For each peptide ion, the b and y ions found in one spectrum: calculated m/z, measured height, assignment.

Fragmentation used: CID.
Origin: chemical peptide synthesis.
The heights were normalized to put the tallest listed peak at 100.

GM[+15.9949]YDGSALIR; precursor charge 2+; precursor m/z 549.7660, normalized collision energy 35
175.119 10 y1
205.064 25 b2
288.203 21 y2
368.127 19 b3
401.287 12 y3
447.738 6 y8++
472.324 24 y4
483.154 16 b4
521.255 13 y9++
540.176 70 b5
559.356 10 y5
616.378 27 y6
627.208 5 b6
698.245 2 b7
731.405 52 y7
811.329 9 b8
894.468 100 y8
924.413 12 b9

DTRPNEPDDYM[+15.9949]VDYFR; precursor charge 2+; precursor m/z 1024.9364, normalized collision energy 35
485.251 11 y3
713.321 5 b6
810.374 2 b7
925.401 14 b8
967.423 100 y15++
1009.445 12 y7
1040.428 14 b9
1124.472 7 y8
1336.551 5 y10
1449.595 2 b12
1564.622 6 b13
1676.690 2 y13

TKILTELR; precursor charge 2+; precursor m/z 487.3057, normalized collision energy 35
175.119 5 y1
230.150 37 b2
288.203 20 y2
343.234 26 b3
343.708 4 b6++
417.246 6 y3
436.782 7 y7++
456.318 15 b4
518.293 24 y4
557.366 3 b5
631.377 58 y5
686.408 10 b6
744.461 100 y6
799.492 3 b7

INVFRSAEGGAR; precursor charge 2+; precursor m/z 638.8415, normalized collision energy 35
228.134 17 b2
246.156 2 y2
303.178 2 y3
327.203 11 b3
359.206 9 b6++
360.199 79 y4
402.210 4 y8++
459.246 2 b8++
474.271 6 b4
475.744 9 y9++
489.242 10 y5
516.267 8 b10++
525.278 14 y10++
551.786 4 b11++
560.279 18 y6
582.299 9 y11++
630.372 79 b5
647.311 38 y7
717.404 8 b6
788.441 14 b7
803.412 8 y8
917.484 100 b8
950.480 3 y9
974.505 7 b9
1031.527 10 b10
1049.549 1 y10
1102.564 31 b11

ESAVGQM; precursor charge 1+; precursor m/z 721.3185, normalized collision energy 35
278.117 19 y2
288.119 9 b3
335.138 47 y3
387.187 40 b4
434.207 60 y4
444.209 10 b5
505.244 44 y5
572.267 100 b6
592.276 3 y6

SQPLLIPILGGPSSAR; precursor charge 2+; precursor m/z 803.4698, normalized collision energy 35
426.235 2 b4
517.273 1 y5
539.319 10 b5
574.294 6 y6
631.316 12 y7
652.403 41 b6
695.924 73 y14++
744.400 4 y8
862.540 2 b8
954.537 100 y10
975.624 9 b9
1032.645 4 b10
1067.621 22 y11
1089.667 2 b11
1180.705 5 y12
1390.842 5 y14

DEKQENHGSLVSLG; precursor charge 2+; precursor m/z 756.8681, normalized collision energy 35
245.077 3 b2
276.155 5 y3
373.172 2 b3
375.224 4 y4
385.214 1 y8++
442.235 1 y9++
469.702 3 b8++
488.308 6 y5
501.230 6 b4
513.218 5 b9++
569.760 32 b10++
570.786 60 y11++
575.340 3 y6
619.294 100 b11++
630.273 13 b5
632.361 5 y7
634.833 29 y12++
662.810 79 b12++
699.355 49 y13++
719.352 92 b13++
744.316 9 b6
769.420 11 y8
881.375 22 b7
883.463 16 y9
938.396 6 b8
1012.506 8 y10
1025.428 10 b9
1138.512 22 b10
1140.564 8 y11
1237.581 39 b11
1268.659 1 y12
1324.613 2 b12

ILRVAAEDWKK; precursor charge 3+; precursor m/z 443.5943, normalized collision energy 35
147.113 13 y1
227.175 16 b2
231.147 37 y3++
241.676 5 b4++
275.208 8 y2
277.195 8 b5++
288.661 31 y4++
312.713 5 b6++
353.182 13 y5++
377.235 15 b7++
383.277 15 b3
388.701 18 y6++
424.219 52 y7++
434.748 29 b8++
461.287 34 y3
473.753 3 y8++
482.345 10 b4
527.788 11 b9++
551.804 71 y9++
553.382 44 b5
576.314 61 y4
591.835 10 b10++
608.346 100 y10++
624.419 45 b6
705.357 29 y5
753.462 24 b7
776.394 19 y6
847.431 2 y7
868.489 27 b8
1054.568 8 b9

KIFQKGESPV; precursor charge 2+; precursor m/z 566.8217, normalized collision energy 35
215.139 64 y2
242.186 10 b2
302.171 28 y3
308.669 4 y6++
323.208 4 b5++
351.719 20 b6++
389.255 10 b3
416.240 8 b7++
431.214 12 y4
446.232 6 y8++
459.756 12 b8++
488.235 18 y5
502.774 16 y9++
508.282 80 b9++
517.313 64 b4
616.330 22 y6
645.408 24 b5
702.430 6 b6
744.389 12 y7
831.472 46 b7
891.457 100 y8
918.504 78 b8
1004.541 58 y9